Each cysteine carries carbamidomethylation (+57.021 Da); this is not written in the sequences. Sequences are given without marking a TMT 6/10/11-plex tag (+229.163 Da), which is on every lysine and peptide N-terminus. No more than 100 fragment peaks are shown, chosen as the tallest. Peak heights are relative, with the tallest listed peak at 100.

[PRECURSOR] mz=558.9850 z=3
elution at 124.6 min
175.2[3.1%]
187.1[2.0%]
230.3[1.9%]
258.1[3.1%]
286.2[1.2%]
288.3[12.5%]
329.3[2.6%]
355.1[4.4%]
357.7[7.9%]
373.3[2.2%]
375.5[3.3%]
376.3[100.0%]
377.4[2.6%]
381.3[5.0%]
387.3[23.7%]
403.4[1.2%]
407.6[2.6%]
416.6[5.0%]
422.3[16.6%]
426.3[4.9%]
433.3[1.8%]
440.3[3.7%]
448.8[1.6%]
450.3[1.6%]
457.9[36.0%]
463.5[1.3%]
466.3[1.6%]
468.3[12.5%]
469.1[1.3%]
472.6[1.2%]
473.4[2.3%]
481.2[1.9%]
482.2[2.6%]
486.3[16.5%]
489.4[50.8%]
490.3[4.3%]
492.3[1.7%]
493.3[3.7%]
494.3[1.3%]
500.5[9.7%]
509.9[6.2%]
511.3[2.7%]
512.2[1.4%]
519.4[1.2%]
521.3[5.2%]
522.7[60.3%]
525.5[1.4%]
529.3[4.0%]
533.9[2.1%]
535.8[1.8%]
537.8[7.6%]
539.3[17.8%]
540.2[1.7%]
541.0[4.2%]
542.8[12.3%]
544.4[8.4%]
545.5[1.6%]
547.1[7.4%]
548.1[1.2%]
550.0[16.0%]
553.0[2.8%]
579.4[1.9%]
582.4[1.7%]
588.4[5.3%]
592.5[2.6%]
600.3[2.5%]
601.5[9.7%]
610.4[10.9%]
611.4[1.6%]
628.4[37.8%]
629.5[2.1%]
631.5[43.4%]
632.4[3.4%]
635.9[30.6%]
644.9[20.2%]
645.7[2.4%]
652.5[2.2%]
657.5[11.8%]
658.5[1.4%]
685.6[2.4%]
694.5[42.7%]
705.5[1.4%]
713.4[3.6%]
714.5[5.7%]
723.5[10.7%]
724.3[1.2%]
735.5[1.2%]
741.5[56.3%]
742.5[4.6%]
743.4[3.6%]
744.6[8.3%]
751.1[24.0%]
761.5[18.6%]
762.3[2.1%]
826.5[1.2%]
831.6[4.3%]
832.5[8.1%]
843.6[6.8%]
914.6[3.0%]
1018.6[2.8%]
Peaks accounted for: 175.2 (y1+ +R); 288.3 (y2+ +L); 387.3 (y3+ +V); 500.5 (y4+ +I); 601.5 (y5+ +T); 761.5 (y6+ +C); 381.3 (y6++); 832.5 (y7+ +A); 1018.6 (y9+ +GE); 509.9 (y9++); 473.4 (b3+ +SGV); 544.4 (b4+ +A); 657.5 (b5+ +L); 714.5 (b6+ +G); 843.6 (b7+ +E); 422.3 (b7++); 914.6 (b8+ +A); 457.9 (b8++); 537.8 (b9++ +C); 588.4 (b10++ +T); 644.9 (b11++ +I); 694.5 (b12++ +V); 751.1 (b13++ +L); 635.9 (b11-H2O++); 545.5 (b4+ iso1); 658.5 (b5+ iso1); 762.3 (y6+ iso1)
ID: SGVALGEACTIVLR (0.90)
Modified residues: only the fixed ones
Monoisotopic mass: 1673.9337 Da
Error: -0.3 ppm
Matched intensity: 35%
Bond coverage: 11 of 13
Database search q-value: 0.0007
From protein: T-complex protein 1 subunit beta (CCT2, P78371)
Position in protein: 363-376

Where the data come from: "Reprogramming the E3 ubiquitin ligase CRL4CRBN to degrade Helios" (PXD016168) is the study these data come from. This one is from Homo sapiens. Conditions of this sample: run type: fraction series; strain: Jurkat; material: cells; health: T-cell acute lymphoblastic leukemia cell line; time: 4 hours; tmt channels: vehicle (DMSO) x3, ALV1 1 µM, ALV2 1 µM; fraction: 17. Enzyme: trypsin. Spectra were acquired by CID fragmentation; the instrument was Orbitrap Fusion Lumos. Fragment masses are of low resolution, good to about 0.5 m/z.